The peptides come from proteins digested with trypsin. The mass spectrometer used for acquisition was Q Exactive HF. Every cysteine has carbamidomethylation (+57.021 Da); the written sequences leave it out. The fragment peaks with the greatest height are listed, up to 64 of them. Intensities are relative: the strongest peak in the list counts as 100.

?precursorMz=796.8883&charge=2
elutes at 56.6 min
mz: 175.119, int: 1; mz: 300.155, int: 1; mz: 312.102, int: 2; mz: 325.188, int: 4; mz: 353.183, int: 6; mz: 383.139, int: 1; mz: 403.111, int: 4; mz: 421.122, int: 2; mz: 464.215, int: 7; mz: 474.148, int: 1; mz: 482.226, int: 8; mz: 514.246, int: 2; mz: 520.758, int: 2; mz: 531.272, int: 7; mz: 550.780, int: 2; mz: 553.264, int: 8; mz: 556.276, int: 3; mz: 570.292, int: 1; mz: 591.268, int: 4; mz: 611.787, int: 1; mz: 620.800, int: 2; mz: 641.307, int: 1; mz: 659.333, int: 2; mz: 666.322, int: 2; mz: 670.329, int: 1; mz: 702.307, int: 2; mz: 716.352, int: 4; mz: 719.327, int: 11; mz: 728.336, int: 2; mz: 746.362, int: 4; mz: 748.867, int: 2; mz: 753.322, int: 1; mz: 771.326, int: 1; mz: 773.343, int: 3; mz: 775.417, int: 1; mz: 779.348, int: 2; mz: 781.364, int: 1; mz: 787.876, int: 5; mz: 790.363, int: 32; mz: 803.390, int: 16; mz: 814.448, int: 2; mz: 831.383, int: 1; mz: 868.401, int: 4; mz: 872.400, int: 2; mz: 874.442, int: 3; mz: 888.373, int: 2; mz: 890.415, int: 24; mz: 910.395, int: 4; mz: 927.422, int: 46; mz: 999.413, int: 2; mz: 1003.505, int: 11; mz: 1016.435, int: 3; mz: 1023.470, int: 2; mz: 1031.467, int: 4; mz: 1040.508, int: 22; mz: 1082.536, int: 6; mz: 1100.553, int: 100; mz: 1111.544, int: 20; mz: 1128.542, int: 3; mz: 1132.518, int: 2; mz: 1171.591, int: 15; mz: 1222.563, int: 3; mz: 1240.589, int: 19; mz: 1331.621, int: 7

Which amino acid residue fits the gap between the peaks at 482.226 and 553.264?
The residue matching the gap of 71.038 is alanine (A), residue mass 71.037.

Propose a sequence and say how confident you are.
1) [-17.0265]-QAAVEALHAQCQQR | confident, 99%

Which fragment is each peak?
y(1) +R = 175.119, y(4) +CQQ = 591.268, y(5) +Q = 719.327, y(6) +A = 790.363, y(7) +H = 927.422, y(7)²⁺ = 464.215, y(8) +L = 1040.508, y(8)²⁺ = 520.758, y(9) +A = 1111.544, y(9)²⁺ = 556.276, y(10) +E = 1240.589, y(10)²⁺ = 620.800, y(11)²⁺ +V = 670.329, b(4) = 353.183, b(5) +E = 482.226, b(6) +A = 553.264, b(9) +LHA = 874.442, y(5)-NH3 = 702.307, y(6)-NH3 = 773.343, y(7)-NH3 = 910.395, y(10)-H2O²⁺ = 611.787, a(4) = 325.188, precursor-H2O²⁺ = 787.876, internal AVE = 300.155
Likely also present: EMCAPLSGSQPVCR, 2+, precursor 796.36. Ions: b(3) = 421.122, y(4) = 531.272, y(5) = 659.333, y(6) = 746.362, y(7) = 803.390, y(8) = 890.415, y(9) = 1003.505, y(10) = 1100.553, y(11) = 1171.591, y(12) = 1331.621